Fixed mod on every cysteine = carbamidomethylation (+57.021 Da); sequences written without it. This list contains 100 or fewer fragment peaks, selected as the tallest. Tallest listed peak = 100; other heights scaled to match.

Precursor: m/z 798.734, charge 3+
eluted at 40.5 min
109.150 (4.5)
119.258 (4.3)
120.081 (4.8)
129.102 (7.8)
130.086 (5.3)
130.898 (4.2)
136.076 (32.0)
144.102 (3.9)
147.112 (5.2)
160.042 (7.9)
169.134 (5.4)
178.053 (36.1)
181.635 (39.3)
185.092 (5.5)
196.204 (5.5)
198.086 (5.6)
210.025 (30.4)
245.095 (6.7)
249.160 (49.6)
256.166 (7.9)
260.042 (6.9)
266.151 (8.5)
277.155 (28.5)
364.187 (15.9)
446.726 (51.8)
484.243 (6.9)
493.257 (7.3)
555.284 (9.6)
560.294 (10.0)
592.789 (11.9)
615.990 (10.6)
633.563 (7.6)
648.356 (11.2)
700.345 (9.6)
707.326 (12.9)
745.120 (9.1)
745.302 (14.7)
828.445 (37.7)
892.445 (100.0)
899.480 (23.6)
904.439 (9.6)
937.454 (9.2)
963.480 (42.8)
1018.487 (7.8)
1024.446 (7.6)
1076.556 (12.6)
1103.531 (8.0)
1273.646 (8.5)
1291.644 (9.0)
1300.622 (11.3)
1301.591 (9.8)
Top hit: YLSPVSAEGAQGGTIAPM[Oxidation]TGTIEK (high, 90%)
Mods: oxidation on M18
Monoisotopic mass: 2393.1784 Da
Cleavages seen: 9 of 23
Protein: Methylcrotonoyl-CoA carboxylase subunit alpha, mitochondrial (Mccc1, Q99MR8)
Annotation: y1 +K at 147.112, y6 at 648.356, y8 +PM[Oxidation] at 892.445, y8++ at 446.726, y9 +A at 963.480, y10 +I at 1076.556, y13 +GGT at 1291.644, b2 +YL at 277.155, b3 +S at 364.187, b9 at 904.439, b11 +AQ at 1103.531, y1-H2O at 129.102, y1-NH3 at 130.086, y8-CH4SO at 828.445, y9-CH4SO at 899.480, y13-H2O at 1273.646, b14-H2O at 1300.622, b14-NH3 at 1301.591, a2 at 249.160, internal-SP at 185.092, internal-PM[Oxidation] at 245.095, internal-PVSAE at 484.243, imm. Y at 136.076

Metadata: The material is from Mus musculus. Recorded for this sample: material: keratinocytes; genotype: Cre-inducible TurboID-MAP3K1 transgenic. The protein sample was treated with trypsin for digestion. Run on Orbitrap Eclipse, fragmented with HCD.